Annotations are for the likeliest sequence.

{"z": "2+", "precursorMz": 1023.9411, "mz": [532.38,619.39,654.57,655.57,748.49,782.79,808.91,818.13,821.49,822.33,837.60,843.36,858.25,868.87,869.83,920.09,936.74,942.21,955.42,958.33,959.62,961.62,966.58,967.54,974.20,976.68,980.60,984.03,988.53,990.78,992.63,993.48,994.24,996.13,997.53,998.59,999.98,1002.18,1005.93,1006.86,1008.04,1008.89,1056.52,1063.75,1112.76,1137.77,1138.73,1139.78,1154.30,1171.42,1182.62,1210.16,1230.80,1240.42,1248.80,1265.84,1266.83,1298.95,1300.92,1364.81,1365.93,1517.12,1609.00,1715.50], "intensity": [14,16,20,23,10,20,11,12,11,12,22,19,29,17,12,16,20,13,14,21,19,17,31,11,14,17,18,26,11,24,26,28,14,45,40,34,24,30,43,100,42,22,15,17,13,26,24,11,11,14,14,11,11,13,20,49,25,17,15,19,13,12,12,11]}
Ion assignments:
* 532.38 = y4
* 655.57 = a5
* 782.79 = b6
* 837.60 = y6
* 966.58 = y7
* 967.54 = y7 isotope
* 1063.75 = b9-H2O
* 1137.77 = y9
* 1138.73 = y9 isotope
* 1248.80 = y10-NH3
* 1265.84 = y10
* 1266.83 = y10 isotope
* 1364.81 = y11
* 1365.93 = y11 isotope
Top hit: YFEDQVQNGEW[Trp->Kynurenin]DEVER
Conf.: 85%
Competing matches: none of these, 15%
Error: +3.6 ppm
Matched intensity: 23%
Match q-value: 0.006
Observed mass: 2045.868 Da

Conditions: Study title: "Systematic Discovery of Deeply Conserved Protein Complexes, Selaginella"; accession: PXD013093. Sample from Selaginella moellendorffii. Sample conditions: run type: fraction series; material: green tissue; extract: native protein extract, size exclusion chromatography; fraction: SEC fraction 12. The proteins were cleaved with trypsin. Run on Orbitrap Fusion Lumos. Fragment m/z values are accurate only to about 0.5.